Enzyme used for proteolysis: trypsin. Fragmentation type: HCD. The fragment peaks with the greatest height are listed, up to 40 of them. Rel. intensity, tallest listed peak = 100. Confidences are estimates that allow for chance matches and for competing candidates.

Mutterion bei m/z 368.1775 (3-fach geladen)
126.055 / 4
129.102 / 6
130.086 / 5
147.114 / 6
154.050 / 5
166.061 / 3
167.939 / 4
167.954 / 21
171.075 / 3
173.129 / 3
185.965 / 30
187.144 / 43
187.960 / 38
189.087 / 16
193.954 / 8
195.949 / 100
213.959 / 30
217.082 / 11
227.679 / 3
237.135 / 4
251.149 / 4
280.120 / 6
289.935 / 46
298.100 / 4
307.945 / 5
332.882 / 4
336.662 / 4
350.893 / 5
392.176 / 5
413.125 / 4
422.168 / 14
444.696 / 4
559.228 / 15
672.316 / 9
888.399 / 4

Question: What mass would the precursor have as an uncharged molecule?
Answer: Using (m/z − 1.00728) × 3, the mass is 1101.511 Da.

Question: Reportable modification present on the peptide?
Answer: Yes. Present: carbamidomethylation on C7.

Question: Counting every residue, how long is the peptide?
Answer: Number of residues: 9.

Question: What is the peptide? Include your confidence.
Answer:
#1 TLSELHC[Carbamidomethyl]DK | 0.99

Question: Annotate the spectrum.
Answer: 187.14 is a2 | 559.23 is y4 | 422.17 is y3 | 672.32 is y5 | 280.12 is y4^2+ | 129.10 is y1-H2O | 147.11 is y1 | 130.09 is y1-NH3 | 392.18 is y6-H2O^2+ | 413.13 is HC[Carbamidomethyl]D internal | 336.66 is y5^2+ | 444.70 is y7^2+ | 888.40 is y7

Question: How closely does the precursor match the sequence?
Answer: Since the calculated m/z is 368.1781, the error works out to -1.6 ppm.

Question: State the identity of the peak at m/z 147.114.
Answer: m/z 147.114 corresponds to y1, i.e. the last residue (K), charge 1+.

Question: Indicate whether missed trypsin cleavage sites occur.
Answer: Missed sites: 0.

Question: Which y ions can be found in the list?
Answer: y1, y3, y4, y5 and y7.